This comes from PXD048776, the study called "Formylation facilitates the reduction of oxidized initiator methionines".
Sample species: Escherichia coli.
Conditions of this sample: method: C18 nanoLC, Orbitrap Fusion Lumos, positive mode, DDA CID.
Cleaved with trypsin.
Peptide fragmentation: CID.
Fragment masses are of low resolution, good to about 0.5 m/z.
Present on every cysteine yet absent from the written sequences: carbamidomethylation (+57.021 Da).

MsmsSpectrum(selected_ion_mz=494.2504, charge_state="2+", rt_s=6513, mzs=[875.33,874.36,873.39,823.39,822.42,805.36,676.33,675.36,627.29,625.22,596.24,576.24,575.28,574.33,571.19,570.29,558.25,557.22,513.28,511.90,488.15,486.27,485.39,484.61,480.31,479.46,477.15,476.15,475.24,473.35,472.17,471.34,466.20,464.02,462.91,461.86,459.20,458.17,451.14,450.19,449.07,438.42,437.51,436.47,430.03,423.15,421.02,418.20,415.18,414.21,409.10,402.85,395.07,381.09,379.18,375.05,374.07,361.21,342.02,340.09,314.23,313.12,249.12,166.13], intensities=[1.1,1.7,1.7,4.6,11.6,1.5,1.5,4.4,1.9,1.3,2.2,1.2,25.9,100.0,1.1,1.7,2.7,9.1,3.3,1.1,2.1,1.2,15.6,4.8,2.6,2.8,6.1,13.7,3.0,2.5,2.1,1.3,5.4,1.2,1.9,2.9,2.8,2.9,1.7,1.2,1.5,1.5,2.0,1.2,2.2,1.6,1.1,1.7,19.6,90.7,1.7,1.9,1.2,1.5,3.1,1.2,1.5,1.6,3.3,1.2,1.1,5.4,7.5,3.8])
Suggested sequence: VNFGGVTFF (prob. 99%)
Theoretical neutral mass: 986.4862 Da; Intensity explained: 73%; Bonds covered: 4 of 8; Protein match: Regulator of ribonuclease activity A (rraA, P0A8R2); Location: 131-139; Cleavage: one end was not made by the enzyme
Annotation: 574.33 [b6], 414.21 [y3], 575.28 [b6 M+1], 415.18 [y3 M+1], 485.39 [precursor-H2O(2+)], 822.42 [b8], 557.22 [b6-NH3], 313.12 [y2], 823.39 [b8 M+1], 675.36 [b7], 166.13 [y1], 513.28 [y4], 475.24 [b5], 458.17 [b5-NH3], 558.25 [b6-NH3 M+1], 676.33 [b7 M+1]